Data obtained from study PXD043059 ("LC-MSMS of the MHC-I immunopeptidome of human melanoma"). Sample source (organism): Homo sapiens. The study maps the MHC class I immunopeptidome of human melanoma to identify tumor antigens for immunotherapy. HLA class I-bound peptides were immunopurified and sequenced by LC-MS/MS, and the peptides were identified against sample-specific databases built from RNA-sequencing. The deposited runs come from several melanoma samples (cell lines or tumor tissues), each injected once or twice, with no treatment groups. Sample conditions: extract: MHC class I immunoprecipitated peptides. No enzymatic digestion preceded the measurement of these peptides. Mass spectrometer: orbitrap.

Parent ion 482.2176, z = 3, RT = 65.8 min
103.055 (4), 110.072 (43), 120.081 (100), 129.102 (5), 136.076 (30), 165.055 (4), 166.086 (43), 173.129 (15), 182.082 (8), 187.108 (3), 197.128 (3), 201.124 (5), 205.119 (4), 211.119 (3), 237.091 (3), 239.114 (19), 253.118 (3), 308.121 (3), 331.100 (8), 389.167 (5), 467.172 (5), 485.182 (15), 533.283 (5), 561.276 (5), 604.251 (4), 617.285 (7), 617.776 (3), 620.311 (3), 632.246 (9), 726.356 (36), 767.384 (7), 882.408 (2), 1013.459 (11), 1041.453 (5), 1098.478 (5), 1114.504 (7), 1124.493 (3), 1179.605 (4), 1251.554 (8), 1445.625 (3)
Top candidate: HTMDFSPRSGYF
Match probability: 90%
Modifications: none | Elemental formula: C65H89N17O19S | Calculated mass: 1443.6241 Da | Precursor mass error: +4.7 ppm | Matched intensity: 71% | Backbone bonds with an ion: 5 of 11 | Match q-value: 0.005 | From protein: U3 small nucleolar RNA-associated protein 18 homolog (UTP18, Q9Y5J1) | Observed mass: 1443.631 Da | Stretches of unproven order: H1-T2, M3-D4, P7-Y11
Annotation: [(110.072, "imm. H"), (120.081, "imm. F"), (136.076, "imm. Y"), (166.086, "y1"), (211.119, "a2"), (239.114, "b2"), (308.121, "SGY internal"), (467.172, "b4-18"), (485.182, "b4"), (561.276, "PRSGY internal"), (604.251, "a5"), (632.246, "b5"), (726.356, "y6"), (1041.453, "b9-18"), (1098.478, "b10-18")]